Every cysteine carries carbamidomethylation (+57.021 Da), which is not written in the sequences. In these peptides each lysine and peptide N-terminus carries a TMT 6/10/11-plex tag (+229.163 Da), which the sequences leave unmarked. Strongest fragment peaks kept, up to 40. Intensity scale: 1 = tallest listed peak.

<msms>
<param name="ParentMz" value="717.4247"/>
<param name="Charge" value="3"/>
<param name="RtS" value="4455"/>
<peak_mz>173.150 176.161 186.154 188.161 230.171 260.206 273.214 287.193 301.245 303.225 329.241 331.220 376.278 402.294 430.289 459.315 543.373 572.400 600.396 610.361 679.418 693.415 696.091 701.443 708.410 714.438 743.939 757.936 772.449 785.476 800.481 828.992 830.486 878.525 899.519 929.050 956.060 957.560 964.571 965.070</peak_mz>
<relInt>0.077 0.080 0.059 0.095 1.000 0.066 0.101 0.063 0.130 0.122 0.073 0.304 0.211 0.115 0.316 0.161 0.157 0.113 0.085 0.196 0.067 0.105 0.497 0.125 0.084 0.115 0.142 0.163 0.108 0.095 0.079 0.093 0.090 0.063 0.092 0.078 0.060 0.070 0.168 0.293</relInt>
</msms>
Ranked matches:
#1 TVLGNANKEELM(+15.99)K: secure, 99%
Elemental formula: C85[13C]12H167N20[15N]3O28S
Monoisotopic mass: 2149.2385 Da
Precursor mass error: +6.4 ppm
Matched intensity: 63%
Cleavages seen: 10 of 12
Species: Desulfitobacterium hafniense
Neutral mass: 2149.252 Da
Stretches of unproven order: K8-E9, L11-M12
Fragment matches: 376.278 y1, 331.220 b1, 430.289 b2, 543.373 b3, 600.396 b4, 714.438 b5, 785.476 b6, 899.519 b7, 693.415 b9 2+, 757.936 b10 2+, 459.315 y2-CH4SO, 701.443 y4-CH4SO, 830.486 y5-CH4SO, 303.225 a1, 402.294 a2, 572.400 a4, 696.091 parent-CH4SO 3+, 230.171 intact tag

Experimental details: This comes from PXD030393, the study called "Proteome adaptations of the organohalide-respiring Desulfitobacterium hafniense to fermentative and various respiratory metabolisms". The sample under study is from Desulfitobacterium hafniense DCB-2. The sample: strain: DCB-2; material: cells; extract: OFF-Gel peptide fraction; fraction: 07. Digestion was done with trypsin. Which instrument and fragmentation? Orbitrap Fusion Lumos and HCD.